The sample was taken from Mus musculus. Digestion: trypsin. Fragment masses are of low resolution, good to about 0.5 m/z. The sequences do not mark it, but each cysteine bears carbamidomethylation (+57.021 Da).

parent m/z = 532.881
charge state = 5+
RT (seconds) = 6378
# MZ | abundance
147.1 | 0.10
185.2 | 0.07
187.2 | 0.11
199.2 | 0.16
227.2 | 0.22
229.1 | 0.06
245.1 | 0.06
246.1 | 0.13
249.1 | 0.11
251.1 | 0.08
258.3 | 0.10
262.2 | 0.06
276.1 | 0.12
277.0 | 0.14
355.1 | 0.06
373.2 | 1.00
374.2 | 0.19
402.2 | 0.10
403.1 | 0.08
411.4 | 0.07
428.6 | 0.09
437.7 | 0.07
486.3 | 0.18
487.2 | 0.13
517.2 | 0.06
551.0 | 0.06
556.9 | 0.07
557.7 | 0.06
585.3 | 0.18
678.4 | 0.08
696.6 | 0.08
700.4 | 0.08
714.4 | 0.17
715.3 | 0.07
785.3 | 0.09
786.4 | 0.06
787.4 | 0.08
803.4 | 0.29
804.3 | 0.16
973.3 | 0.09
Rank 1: CLKDGGGDVAFVKHTTIFEVLPEK - 90%
Mods: only the fixed ones
Matched intensity: 56%
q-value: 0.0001
Order not shown by the fragments: C1-K3, G5-D8, V9-A10, F11-F18
Interpreted peaks: y1 at 147.1, y3++ at 187.2, a2 at 246.1, y2 at 276.1, y3-H2O at 355.1, y3 at 373.2, b3 at 402.2, y4 at 486.3, b4 at 517.2, y5 at 585.3, y6 at 714.4, y6 isotope at 715.3, b8-H2O at 785.3, b8 at 803.4, b8 isotope at 804.3, b10 at 973.3